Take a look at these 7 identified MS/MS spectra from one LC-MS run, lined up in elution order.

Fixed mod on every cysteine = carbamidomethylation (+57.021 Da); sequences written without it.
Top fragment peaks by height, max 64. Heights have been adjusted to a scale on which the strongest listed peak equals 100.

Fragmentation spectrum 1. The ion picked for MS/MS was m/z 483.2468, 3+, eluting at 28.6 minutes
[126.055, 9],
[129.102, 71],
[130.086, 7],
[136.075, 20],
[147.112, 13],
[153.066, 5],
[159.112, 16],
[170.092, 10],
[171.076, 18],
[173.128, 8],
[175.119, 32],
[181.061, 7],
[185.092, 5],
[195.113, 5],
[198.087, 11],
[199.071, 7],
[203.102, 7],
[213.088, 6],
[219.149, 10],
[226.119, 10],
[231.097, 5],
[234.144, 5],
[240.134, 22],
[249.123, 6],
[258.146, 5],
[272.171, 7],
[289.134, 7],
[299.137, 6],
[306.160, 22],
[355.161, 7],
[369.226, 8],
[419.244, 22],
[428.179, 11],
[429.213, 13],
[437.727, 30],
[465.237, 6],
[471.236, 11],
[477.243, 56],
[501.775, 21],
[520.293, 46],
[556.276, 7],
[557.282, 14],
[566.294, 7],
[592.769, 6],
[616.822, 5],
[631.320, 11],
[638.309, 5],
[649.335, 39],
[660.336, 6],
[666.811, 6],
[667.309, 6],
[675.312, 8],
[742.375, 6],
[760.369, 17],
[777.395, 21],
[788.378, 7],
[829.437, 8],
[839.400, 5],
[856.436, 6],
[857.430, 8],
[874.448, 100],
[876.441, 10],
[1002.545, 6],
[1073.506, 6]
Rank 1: QSTEKPQETLMR
Posterior probability: 99%
Lower-ranked matches: none found
Intensity explained: 63%
Ion assignments:
m/z 874.448: y7
m/z 477.243: prec-H2O+++
m/z 520.293: y4
m/z 649.335: y5
m/z 175.119: y1
m/z 437.727: y7++
m/z 240.134: int. EK-H2O
m/z 306.160: y2
m/z 419.244: y3
m/z 777.395: y6
m/z 501.775: y8++
m/z 760.369: y6-NH3
m/z 429.213: y7-NH3++
m/z 428.179: b4-H2O
m/z 631.320: y5-H2O
m/z 198.087: b2-H2O
m/z 226.119: int. PQ
m/z 289.134: y2-NH3
m/z 556.276: b5-H2O
m/z 355.161: int. PQE
m/z 203.102: int. TE-CO
m/z 566.294: y9++
m/z 199.071: b2-NH3
m/z 660.336: y11++
m/z 213.088: int. TE-H2O
m/z 856.436: y7-H2O
m/z 299.137: b3-H2O
m/z 1002.545: y8
m/z 616.822: y10++
m/z 258.146: int. EK
m/z 231.097: int. TE

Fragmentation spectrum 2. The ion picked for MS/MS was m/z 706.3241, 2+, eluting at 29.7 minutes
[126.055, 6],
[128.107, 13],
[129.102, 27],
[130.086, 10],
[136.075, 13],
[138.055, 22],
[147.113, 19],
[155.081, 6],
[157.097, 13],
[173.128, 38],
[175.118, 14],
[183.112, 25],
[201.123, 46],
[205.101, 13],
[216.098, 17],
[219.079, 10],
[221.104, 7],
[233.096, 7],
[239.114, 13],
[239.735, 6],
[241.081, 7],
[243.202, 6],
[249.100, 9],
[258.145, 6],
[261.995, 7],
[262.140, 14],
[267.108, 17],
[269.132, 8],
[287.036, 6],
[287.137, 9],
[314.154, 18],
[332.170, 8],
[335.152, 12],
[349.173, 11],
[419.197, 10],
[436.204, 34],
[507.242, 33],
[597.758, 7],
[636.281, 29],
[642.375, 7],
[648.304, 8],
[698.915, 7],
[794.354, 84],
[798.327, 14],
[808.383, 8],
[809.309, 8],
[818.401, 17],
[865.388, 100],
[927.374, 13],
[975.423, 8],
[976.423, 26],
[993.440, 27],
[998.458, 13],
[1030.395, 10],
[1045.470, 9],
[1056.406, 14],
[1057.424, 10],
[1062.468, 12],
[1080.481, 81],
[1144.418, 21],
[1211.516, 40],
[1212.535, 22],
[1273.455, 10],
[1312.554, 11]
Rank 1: VTMSQASAEASSDK
Posterior probability: 99%
Lower-ranked matches: none found
Intensity explained: 68%
Ion assignments:
m/z 865.388: y9
m/z 794.354: y8
m/z 1080.481: y11
m/z 201.123: b2
m/z 1211.516: y12
m/z 173.128: a2
m/z 436.204: y4
m/z 507.242: y5
m/z 636.281: y6
m/z 129.102: y1-H2O
m/z 993.440: y10
m/z 976.423: b10
m/z 183.112: b2-H2O
m/z 147.113: y1
m/z 314.154: b3-H2O
m/z 216.098: int. SQ
m/z 262.140: y2
m/z 205.101: int. TM-CO
m/z 1062.468: y11-H2O
m/z 349.173: y3
m/z 1312.554: y13
m/z 219.079: int. MS
m/z 130.086: y1-NH3
m/z 419.197: b4
m/z 287.137: int. SQA
m/z 1045.470: b11-H2O
m/z 332.170: b3
m/z 975.423: y10-H2O
m/z 233.096: int. TM
m/z 597.758: y12-NH3++
Looks chimeric with: AHTETEEEELQAQDGTQAK, charge 3, m/z 705.66; its peaks: b7 798.327, y8 818.401, b8 927.374, b9 1056.406

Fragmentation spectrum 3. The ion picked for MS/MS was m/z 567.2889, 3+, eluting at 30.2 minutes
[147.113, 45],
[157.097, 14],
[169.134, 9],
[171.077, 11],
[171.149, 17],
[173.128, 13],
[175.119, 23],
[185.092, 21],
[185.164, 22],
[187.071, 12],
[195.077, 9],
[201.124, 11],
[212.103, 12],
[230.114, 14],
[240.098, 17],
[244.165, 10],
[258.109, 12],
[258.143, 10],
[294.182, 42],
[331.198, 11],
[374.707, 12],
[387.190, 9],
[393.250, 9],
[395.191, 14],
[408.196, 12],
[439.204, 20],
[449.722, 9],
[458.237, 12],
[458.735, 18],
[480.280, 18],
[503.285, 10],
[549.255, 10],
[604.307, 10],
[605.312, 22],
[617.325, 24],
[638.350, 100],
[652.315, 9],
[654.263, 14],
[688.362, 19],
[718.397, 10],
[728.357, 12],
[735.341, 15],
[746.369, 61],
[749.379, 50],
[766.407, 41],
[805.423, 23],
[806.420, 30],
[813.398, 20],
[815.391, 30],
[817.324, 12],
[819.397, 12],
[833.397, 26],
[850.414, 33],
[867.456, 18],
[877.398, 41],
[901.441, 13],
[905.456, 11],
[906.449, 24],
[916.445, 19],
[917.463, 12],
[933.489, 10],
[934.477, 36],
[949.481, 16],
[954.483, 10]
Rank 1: KTTATGGESTQASSVFK
Posterior probability: 99%
Lower-ranked matches: none found
Intensity explained: 47%
Ion assignments:
m/z 638.350: y6
m/z 746.369: b8
m/z 749.379: y7-NH3
m/z 147.113: y1
m/z 294.182: y2
m/z 766.407: y7
m/z 815.391: b9-H2O
m/z 833.397: b9
m/z 617.325: b7
m/z 916.445: b10-H2O
m/z 480.280: y4
m/z 867.456: y8
m/z 230.114: int. TQ
m/z 157.097: b3-H2O++
m/z 187.071: int. GE
m/z 408.196: b9-H2O++
m/z 212.103: int. TQ-H2O
m/z 374.707: y7-H2O++
m/z 728.357: b8-H2O
m/z 331.198: b3
m/z 954.483: y9
m/z 503.285: b5
m/z 393.250: y3

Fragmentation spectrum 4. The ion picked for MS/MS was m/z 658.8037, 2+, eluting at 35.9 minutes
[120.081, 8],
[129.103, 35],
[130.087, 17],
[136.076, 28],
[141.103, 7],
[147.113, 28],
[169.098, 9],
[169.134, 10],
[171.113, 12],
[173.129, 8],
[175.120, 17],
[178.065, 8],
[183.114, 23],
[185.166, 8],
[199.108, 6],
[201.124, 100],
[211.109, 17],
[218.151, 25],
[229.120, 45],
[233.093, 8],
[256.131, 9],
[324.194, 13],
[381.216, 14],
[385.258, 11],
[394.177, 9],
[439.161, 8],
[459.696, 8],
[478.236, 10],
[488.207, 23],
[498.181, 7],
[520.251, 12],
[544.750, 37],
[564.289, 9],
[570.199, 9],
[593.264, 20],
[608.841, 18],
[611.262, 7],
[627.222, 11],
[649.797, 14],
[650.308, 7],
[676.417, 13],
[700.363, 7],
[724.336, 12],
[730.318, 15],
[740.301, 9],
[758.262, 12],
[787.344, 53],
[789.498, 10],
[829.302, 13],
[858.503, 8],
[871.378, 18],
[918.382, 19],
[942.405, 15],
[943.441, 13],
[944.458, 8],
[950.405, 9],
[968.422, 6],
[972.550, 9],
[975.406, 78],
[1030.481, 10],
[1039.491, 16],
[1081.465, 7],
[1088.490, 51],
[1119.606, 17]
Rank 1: EVLGMGHDEMAK
Posterior probability: 99%
Lower-ranked matches: none found
Intensity explained: 60%
Ion assignments:
m/z 201.124: a2
m/z 975.406: y9
m/z 787.344: y7
m/z 1088.490: y10
m/z 229.120: b2
m/z 544.750: y10++
m/z 129.103: y1-H2O
m/z 147.113: y1
m/z 218.151: y2
m/z 488.207: y9++
m/z 593.264: y5
m/z 918.382: y8
m/z 130.087: y1-NH3
m/z 211.109: b2-H2O
m/z 730.318: y6
m/z 649.797: prec-H2O++
m/z 381.216: b4-H2O
m/z 324.194: b3-H2O
m/z 171.113: int. LG
m/z 478.236: y4
m/z 394.177: y7++
m/z 950.405: b9-H2O
m/z 459.696: y8++
m/z 439.161: int. GHDE
m/z 968.422: b9

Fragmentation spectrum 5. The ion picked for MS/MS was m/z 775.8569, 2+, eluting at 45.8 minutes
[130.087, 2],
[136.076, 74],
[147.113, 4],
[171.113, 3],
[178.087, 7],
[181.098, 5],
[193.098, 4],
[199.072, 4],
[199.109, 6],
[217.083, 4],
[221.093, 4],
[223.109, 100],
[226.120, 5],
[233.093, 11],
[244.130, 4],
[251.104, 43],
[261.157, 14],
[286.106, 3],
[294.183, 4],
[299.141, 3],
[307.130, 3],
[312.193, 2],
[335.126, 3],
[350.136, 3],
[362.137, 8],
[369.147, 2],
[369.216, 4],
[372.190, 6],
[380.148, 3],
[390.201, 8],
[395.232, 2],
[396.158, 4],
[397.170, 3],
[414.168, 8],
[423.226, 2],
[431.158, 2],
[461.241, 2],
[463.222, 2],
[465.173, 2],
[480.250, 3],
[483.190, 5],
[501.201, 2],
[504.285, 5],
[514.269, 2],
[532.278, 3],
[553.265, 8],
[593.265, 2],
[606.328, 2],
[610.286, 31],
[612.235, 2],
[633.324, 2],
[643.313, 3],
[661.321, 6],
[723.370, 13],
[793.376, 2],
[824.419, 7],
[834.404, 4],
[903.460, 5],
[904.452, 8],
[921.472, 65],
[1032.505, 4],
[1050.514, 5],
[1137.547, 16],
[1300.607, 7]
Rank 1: SYYSEPTIGYENK
Posterior probability: 99%
Lower-ranked matches: none found
Intensity explained: 90%
Ion assignments:
m/z 223.109: a2
m/z 136.076: imm(Y)
m/z 921.472: y8
m/z 251.104: b2
m/z 610.286: y5
m/z 1137.547: y10
m/z 261.157: y2
m/z 723.370: y6
m/z 233.093: b2-H2O
m/z 362.137: int. YSE-H2O
m/z 904.452: y8-NH3
m/z 553.265: y4
m/z 390.201: y3
m/z 414.168: b3
m/z 824.419: y7
m/z 1300.607: y11
m/z 372.190: y3-H2O
m/z 661.321: int. PTIGYE
m/z 199.109: int. PT
m/z 1050.514: y9
m/z 483.190: b4-H2O
m/z 903.460: y8-H2O
m/z 181.098: int. PT-H2O
m/z 217.083: int. SE
m/z 1032.505: y9-H2O
m/z 199.072: int. SE-H2O
m/z 369.216: int. PTIG
m/z 147.113: y1
m/z 294.183: int. PTI-H2O
m/z 221.093: int. GY
m/z 244.130: y2-NH3
m/z 193.098: int. GY-CO
m/z 396.158: b3-H2O
m/z 350.136: int. GYE
m/z 532.278: int. PTIGY
m/z 171.113: int. IG
m/z 380.148: int. YSE
m/z 461.241: y8++
m/z 130.087: y1-NH3
m/z 312.193: int. PTI
m/z 501.201: b4
m/z 612.235: b5-H2O
m/z 593.265: y5-NH3
m/z 463.222: int. IGYE

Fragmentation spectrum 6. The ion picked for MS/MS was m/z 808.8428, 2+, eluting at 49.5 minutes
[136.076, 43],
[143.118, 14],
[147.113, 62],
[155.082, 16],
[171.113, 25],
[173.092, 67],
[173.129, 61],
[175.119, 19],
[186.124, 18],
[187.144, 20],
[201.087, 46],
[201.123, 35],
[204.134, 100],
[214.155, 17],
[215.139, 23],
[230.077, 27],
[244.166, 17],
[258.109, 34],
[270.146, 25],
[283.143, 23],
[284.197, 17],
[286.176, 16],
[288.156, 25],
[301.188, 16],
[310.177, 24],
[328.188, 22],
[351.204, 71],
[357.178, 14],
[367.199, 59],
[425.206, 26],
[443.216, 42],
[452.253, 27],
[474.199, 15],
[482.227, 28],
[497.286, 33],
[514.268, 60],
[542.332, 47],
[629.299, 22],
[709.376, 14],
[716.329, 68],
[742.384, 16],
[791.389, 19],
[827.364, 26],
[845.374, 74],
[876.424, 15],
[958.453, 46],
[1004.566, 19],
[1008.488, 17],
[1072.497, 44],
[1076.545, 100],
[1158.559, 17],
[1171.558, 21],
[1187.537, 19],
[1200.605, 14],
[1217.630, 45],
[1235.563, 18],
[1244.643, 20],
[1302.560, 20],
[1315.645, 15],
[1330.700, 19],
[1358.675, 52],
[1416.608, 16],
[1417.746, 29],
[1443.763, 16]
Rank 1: AENDDNLESDYFGK
Posterior probability: 99%
Lower-ranked matches: none found
Intensity explained: 40%
Ion assignments:
m/z 204.134: y2
m/z 845.374: y7
m/z 351.204: y3
m/z 716.329: y6
m/z 173.092: a2
m/z 147.113: y1
m/z 514.268: y4
m/z 958.453: y8
m/z 201.087: b2
m/z 1072.497: y9
m/z 136.076: imm(Y)
m/z 827.364: y7-H2O
m/z 629.299: y5
m/z 1302.560: y11
m/z 1187.537: y10
m/z 186.124: y2-H2O
m/z 1416.608: y12
m/z 357.178: int. NLE

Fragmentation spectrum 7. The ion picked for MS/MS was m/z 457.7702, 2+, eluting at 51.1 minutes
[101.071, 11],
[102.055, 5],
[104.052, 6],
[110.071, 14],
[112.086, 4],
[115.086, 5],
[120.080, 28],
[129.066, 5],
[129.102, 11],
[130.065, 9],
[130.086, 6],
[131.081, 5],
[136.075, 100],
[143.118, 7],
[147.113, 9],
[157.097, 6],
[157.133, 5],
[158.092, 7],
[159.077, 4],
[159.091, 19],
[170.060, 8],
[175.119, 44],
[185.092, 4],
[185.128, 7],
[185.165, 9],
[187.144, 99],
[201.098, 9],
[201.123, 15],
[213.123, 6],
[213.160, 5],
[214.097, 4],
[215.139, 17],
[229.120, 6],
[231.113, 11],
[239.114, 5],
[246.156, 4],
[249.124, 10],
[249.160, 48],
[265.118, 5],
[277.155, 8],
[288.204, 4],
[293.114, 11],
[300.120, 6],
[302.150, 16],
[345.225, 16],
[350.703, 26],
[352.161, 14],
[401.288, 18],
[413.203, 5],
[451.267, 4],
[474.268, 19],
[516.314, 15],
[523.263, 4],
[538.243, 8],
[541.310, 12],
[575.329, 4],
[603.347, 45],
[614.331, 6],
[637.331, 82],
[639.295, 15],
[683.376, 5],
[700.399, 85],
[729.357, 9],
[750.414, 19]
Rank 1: TLPSDLLR
Posterior probability: 99%
Lower-ranked matches: none found
Intensity explained: 37%
Ion assignments:
m/z 187.144: a2
m/z 700.399: y6
m/z 603.347: y5
m/z 175.119: y1
m/z 350.703: y6++
m/z 401.288: y3
m/z 215.139: b2
m/z 516.314: y4
m/z 158.092: y1-NH3
m/z 300.120: int. PSD
m/z 413.203: int. LPSD
m/z 683.376: y6-NH3
m/z 112.086: imm(R-NH3)
m/z 288.204: y2
Looks chimeric with: YLYEVAR, charge 2, m/z 457.24; its peaks: y2 246.156, b2 277.155, y3 345.225, y4 474.268, y5 637.331, y6 750.414

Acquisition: Species of origin: Zalophus californianus. Sample details: material: cerebrospinal fluid; setting: stranded animals in rehabilitation, collected post-mortem. Cleavage enzyme: trypsin. Which instrument? Orbitrap Fusion Lumos.